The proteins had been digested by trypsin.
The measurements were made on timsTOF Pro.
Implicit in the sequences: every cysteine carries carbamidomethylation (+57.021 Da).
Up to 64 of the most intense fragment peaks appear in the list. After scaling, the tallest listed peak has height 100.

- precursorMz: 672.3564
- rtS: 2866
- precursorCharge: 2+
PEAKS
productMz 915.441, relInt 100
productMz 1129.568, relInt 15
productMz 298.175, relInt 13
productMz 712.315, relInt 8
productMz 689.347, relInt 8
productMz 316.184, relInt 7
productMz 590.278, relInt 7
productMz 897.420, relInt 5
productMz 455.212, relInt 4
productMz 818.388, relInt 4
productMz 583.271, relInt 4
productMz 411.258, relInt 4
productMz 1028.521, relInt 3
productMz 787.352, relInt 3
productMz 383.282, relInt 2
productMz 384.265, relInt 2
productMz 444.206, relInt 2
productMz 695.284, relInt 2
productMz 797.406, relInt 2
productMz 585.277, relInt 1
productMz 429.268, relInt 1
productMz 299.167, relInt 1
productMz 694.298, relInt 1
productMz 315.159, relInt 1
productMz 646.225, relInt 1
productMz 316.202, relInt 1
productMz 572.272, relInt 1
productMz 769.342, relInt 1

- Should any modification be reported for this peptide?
  No, nothing to report.

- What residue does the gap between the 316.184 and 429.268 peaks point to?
  A residue mass of 113.084, that of leucine or isoleucine (L/I), matches the observed gap of 113.084.

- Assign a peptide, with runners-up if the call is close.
  TITIPEVEQEGK
Estimated probability: 99%
Close rivals: none in contention

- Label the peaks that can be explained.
  m/z 298.18: b3-H2O+
m/z 316.18: b3+
m/z 411.26: b4-H2O+
m/z 429.27: b4+
m/z 444.21: y4-NH3+
m/z 455.21: PEVE internal
m/z 572.27: y5-H2O+
m/z 583.27: PEVEQ internal
m/z 590.28: y5+
m/z 689.35: y6+
m/z 712.32: PEVEQE internal
m/z 818.39: y7+
m/z 897.42: y8-H2O+
m/z 915.44: y8+
m/z 1028.52: y9+
m/z 1129.57: y10+